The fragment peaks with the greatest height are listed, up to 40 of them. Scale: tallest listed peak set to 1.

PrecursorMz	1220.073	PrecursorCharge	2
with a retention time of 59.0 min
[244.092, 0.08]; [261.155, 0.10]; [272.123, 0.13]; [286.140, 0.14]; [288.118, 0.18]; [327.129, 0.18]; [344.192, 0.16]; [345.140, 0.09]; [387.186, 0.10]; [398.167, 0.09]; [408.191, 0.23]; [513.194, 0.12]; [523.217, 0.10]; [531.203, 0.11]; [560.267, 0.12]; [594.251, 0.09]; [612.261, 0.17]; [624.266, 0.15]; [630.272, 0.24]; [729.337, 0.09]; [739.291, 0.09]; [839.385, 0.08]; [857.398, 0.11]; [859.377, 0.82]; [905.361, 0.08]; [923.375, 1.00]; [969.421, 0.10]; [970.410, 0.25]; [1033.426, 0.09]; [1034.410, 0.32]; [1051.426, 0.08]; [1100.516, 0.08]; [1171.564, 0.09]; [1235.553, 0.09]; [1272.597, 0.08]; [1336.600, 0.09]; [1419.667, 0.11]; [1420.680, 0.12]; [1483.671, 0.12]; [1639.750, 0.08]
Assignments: y9 = 923.375, y9-64 = 859.377, y10-17 = 1034.410, b7 = 630.272, y4 = 408.191, int TGE = 288.118, b7-18 = 612.261, y4-64 = 344.192, y6 = 624.266, int GEV = 286.140, b3 = 272.123, y6-64 = 560.267, y14 = 1483.671, y14-64 13C = 1420.680, y14-64 = 1419.667, b10 = 857.398, int TGEV = 387.186, y3 = 261.155, y5 = 523.217, b8 = 729.337, int DGAT = 345.140, y12 = 1235.553, y10-18 = 1033.426, y7 = 739.291, y12-64 = 1171.564, y13 = 1336.600, b10-18 = 839.385, y10 = 1051.426, y13-64 = 1272.597, y11-64 = 1100.516, int DGA = 244.092, y16 = 1639.750, y9-18 = 905.361
Shortlist:
#1 VDGATGEVAGVFTAIQPSDTDM[+15.9949]GGK (confidence 0.99)
Chemical formula: C102H163N27O40S | Calculated monoisotopic mass: 2438.1271 Da | Matched intensity: 86% | Organism: Synechococcus elongatus | Order taken from the database: V1-G3, A4-E7, A14-I15, P17-S18, G23-K25

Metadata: The sample derives from Synechococcus elongatus PCC 7942 = FACHB-805. Experimental condition: strain: PCC 7942; material: isolated thylakoid membranes; genotype: wild type; medium: BG11; treatment: growth light (40 µmol photons m-2 s-1); time: 14 days. Enzyme used for proteolysis: trypsin. Run on Q Exactive.